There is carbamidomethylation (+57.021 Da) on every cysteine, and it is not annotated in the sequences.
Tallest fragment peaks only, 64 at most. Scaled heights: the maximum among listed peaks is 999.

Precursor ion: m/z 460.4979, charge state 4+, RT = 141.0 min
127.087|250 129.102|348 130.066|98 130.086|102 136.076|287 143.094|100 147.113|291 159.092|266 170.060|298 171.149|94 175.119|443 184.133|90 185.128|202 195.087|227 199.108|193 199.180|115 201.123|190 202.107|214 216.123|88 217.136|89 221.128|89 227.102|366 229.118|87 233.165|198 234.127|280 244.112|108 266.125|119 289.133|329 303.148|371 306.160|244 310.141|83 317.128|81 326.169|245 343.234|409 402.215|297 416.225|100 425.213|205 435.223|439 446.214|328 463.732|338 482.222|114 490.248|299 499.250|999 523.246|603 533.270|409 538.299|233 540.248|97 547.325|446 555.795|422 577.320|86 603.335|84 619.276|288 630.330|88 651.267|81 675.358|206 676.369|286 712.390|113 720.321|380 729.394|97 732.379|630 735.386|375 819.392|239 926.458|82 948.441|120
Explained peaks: 499.250 is y9^2+ | 732.379 is y6 | 175.119 is y1 | 435.223 is y7^2+ | 555.795 is y10^2+ | 303.148 is b2 | 463.732 is y8^2+ | 490.248 is y9-H2O^2+ | 402.215 is b3 | 136.076 is immonium Y | 538.299 is y4 | 675.358 is y5 | 425.213 is y3 | 266.125 is internal-AGH | 729.394 is b6 | 630.330 is b5 | 926.458 is y8
Call: [+43.0058]-MKVVEVLAGHGHLYSR (confidence 0.99)
Modifications: carbamylation on the N-terminus
Formula: C81H131N25O22S
Theoretical neutral mass: 1837.9621 Da
Mass error: +0.2 ppm
From protein: Fatty acid synthase (FASN, P49327)
Residues: 1240-1255
Organism: Homo sapiens
Stretches of unproven order: M1-K2, V4-E5, Y14-S15
Probable second peptide in the scan: KFGEAIGMGFPVK, charge 3, m/z 460.92; its peaks: 147.113 is y1 | 343.234 is y3 | 533.270 is b5 | 547.325 is y5 | 735.386 is y7

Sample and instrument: Organism of origin: Homo sapiens. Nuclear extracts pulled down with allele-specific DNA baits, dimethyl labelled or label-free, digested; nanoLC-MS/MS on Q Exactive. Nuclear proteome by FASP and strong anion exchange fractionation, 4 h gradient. Sample conditions: strain: LoVo. Proteolysis was carried out with trypsin. Peptides were fragmented with HCD.